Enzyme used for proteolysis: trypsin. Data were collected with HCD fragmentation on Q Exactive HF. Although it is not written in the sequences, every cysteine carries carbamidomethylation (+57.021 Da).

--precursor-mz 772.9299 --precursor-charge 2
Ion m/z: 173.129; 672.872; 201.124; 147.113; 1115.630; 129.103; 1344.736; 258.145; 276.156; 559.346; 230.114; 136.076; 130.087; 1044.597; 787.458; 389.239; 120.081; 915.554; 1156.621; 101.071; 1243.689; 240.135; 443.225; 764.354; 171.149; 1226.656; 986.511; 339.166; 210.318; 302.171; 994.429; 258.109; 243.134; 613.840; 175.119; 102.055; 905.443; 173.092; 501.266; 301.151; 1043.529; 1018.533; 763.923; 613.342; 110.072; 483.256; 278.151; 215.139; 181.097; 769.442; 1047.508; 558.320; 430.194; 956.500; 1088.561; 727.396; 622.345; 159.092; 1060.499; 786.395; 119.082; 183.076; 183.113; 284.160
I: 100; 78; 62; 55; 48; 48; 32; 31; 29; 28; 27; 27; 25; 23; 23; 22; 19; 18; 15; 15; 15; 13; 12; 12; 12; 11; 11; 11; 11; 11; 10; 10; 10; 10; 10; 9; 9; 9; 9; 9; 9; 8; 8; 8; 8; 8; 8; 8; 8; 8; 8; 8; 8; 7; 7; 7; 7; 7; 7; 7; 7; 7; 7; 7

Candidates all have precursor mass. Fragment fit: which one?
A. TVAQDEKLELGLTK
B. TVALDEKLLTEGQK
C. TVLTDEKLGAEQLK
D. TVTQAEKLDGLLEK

D. b and y ions matched in the spectrum: 4 for A, 4 for B, 4 for C and 19 for D.

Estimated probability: 0.99
Peak labels: a2 173.13, y12++ 672.87, b2 201.12, y1 147.11, y10 1115.63, y1-H2O 129.10, y12 1344.74, y2-H2O 258.15, y2 276.16, y5 559.35, internal TQ 230.11, y1-NH3 130.09, y9 1044.60, y7 787.46, y3 389.24, y8 915.55, b11 1156.62, imm. Q 101.07, y11 1243.69, y11-NH3 1226.66, b9 986.51, b3 302.17, internal LE 243.13, y11-NH3++ 613.84, imm. E 102.06, b5 501.27, internal TQA 301.15, b10 1043.53, parent-H2O++ 763.92, y11-H2O++ 613.34, b5-H2O 483.26, internal LE-CO 215.14, y7-H2O 769.44, y10++ 558.32, internal TQAE 430.19, y11++ 622.35, b2-H2O 183.11, b3-H2O 284.16